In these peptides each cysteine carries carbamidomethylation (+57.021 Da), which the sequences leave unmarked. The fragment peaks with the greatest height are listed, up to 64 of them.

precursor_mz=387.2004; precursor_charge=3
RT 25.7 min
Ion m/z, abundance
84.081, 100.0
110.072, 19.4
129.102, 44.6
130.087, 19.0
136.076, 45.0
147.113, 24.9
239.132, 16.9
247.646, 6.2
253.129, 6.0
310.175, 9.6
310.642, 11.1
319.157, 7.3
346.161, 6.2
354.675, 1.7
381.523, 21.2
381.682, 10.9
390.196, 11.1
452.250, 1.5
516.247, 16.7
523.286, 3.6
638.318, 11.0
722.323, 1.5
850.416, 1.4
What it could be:
1. KGQAHDAAAYK, 0.99
Modified residues: none; Calculated monoisotopic mass: 1158.5782 Da; Bonds covered: 7 of 10; Protein's organism: Pseudomonas putida; Measured neutral mass: 1158.579 Da
Explained peaks: 84.081 imm K-NH3 | 110.072 imm H | 129.102 y_1-H2O | 130.087 y_1-NH3 | 136.076 imm Y | 147.113 y_1 | 253.129 b_5-NH3++ | 310.175 y_2 | 310.642 b_6-NH3++ | 319.157 b_6++ | 346.161 b_7-NH3++ | 354.675 b_7++ | 381.523 prec-NH3+++ | 381.682 b_8-NH3++ | 390.196 b_8++ | 452.250 y_4 | 516.247 y_10++ | 523.286 y_5 | 638.318 y_6 | 850.416 b_9

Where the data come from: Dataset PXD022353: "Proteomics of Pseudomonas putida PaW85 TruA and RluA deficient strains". Sample origin: Pseudomonas putida KT2440. Sample details: strain: PaW85 (KT2440 isogenic); material: whole cells; genotype: truA deletion; medium: M9 glucose + casamino acids; time: mid-log phase. Peptides were produced with trypsin as the protease. Spectra were acquired on LTQ Orbitrap XL.